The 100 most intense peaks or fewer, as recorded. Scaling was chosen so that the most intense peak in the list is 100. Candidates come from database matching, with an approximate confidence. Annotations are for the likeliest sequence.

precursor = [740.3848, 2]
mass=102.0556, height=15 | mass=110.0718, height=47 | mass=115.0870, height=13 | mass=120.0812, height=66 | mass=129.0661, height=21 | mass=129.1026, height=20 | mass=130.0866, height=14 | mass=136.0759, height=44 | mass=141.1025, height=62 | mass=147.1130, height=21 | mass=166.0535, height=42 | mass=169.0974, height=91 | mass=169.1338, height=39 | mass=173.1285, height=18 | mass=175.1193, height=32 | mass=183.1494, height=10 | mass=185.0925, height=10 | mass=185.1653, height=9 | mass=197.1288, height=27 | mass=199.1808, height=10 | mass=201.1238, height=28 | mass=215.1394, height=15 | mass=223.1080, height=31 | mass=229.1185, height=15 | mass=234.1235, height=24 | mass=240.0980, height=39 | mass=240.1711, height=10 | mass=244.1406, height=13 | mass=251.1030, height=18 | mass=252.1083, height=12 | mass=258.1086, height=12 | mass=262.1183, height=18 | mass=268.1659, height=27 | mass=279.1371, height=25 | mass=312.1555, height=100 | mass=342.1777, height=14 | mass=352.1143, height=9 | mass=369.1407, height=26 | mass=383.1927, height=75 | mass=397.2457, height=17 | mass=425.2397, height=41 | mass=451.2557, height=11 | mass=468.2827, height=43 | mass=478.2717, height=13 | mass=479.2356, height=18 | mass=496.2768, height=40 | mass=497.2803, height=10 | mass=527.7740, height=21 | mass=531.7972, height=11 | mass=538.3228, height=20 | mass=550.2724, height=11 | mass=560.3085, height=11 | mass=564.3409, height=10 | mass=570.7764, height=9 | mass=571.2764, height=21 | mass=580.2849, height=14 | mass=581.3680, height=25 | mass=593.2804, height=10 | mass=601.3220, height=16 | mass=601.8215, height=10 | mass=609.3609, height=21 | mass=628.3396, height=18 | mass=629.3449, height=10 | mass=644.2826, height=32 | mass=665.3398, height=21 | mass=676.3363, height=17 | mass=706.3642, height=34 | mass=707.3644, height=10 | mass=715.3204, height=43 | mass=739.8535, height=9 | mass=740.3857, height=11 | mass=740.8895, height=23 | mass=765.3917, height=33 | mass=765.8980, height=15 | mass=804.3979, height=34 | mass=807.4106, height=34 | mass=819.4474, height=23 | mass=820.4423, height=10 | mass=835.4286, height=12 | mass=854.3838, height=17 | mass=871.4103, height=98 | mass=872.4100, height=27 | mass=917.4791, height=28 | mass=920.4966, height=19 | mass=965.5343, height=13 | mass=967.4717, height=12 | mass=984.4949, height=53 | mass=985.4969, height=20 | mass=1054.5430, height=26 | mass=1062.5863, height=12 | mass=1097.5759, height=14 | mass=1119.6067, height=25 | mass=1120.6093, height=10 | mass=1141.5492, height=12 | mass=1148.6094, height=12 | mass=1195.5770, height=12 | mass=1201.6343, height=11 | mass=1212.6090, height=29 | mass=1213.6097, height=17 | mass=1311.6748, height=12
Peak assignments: [(166.05, "y1"), (279.14, "y2"), (644.28, "y5"), (715.32, "y6"), (871.41, "y8"), (984.49, "y9"), (1097.58, "y10"), (1212.61, "y11"), (1311.67, "y12"), (169.10, "b2"), (268.17, "b3"), (383.19, "b4"), (496.28, "b5"), (609.36, "b6"), (1201.63, "b12"), (601.32, "b12^2"), (102.06, "y1-CH4SO"), (215.14, "y2-CH4SO"), (580.28, "y5-CH4SO"), (807.41, "y8-CH4SO"), (854.38, "y8-NH3"), (920.50, "y9-CH4SO"), (967.47, "y9-NH3"), (1148.61, "y11-CH4SO"), (1195.58, "y11-NH3"), (478.27, "b5-H2O"), (141.10, "a2"), (240.17, "a3"), (468.28, "a5"), (581.37, "a6"), (740.39, "prec^2"), (312.16, "internal PVD"), (342.18, "internal NNL"), (425.24, "internal PVDL"), (479.24, "internal HNNL"), (538.32, "internal PVDLL"), (110.07, "immonium H"), (497.28, "b5 M+1"), (601.82, "b12^2 M+1"), (872.41, "y8 M+1"), (985.50, "y9 M+1"), (1213.61, "y11 M+1")]
Proposed peptide: APVDLLGVAHNNLM(+15.99) (99%)
Molecular formula: C64H106N18O20S
Calculated mass: 1478.7551 Da
Error: -0.1 ppm
Intensity explained: 53%
Cleavages seen: 9 of 13
Organism: Homo sapiens
Neutral mass: 1478.755 Da
Residues the ladder does not order: A1-P2, G7-V8, H10-N12

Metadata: The specimen is from Homo sapiens. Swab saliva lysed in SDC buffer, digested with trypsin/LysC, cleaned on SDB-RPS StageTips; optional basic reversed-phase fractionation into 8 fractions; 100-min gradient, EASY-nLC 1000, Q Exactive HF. Sample conditions: material: saliva; clinical group: healthy; fraction: 1. Acquired with HCD fragmentation.